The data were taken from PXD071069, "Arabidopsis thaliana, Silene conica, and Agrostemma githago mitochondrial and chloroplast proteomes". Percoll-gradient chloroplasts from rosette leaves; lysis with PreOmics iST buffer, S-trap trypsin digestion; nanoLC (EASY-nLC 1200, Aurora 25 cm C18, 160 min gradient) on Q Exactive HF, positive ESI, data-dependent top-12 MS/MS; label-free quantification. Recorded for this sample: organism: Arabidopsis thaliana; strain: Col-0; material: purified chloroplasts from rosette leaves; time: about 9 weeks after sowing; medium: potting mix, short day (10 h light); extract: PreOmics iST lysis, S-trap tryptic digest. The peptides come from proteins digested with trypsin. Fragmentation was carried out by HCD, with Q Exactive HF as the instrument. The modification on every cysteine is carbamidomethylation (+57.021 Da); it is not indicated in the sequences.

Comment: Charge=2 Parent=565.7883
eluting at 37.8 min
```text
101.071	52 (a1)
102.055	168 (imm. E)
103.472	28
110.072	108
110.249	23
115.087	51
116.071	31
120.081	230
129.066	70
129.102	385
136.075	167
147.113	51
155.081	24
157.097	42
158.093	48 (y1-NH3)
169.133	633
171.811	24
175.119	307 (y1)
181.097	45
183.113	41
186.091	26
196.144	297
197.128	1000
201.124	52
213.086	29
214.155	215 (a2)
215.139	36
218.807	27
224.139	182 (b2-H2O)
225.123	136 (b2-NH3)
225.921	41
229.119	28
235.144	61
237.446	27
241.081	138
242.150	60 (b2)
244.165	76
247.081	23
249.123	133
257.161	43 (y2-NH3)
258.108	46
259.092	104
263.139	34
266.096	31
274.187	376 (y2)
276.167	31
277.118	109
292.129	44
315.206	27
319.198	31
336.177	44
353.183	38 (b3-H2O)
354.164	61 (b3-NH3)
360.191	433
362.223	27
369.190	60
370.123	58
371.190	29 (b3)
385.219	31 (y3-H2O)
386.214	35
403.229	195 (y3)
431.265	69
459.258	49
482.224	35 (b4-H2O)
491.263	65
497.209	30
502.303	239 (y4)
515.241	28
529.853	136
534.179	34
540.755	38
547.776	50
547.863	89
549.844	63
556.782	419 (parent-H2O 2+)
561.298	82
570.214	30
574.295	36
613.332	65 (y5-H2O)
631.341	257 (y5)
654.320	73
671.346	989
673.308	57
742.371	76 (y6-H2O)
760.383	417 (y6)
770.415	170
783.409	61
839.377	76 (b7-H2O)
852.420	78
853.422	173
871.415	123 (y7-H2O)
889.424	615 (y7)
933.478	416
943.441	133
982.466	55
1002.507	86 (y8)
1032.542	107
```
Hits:
  QLEEEVEVR | confident, 99%
Modifications: none
Molecular formula: C47H79N13O19
Calculated monoisotopic mass: 1129.5615 Da
Cleavages seen: 8 of 8
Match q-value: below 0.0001
Observed mass: 1129.562 Da
Order not fixed by the main ion series: none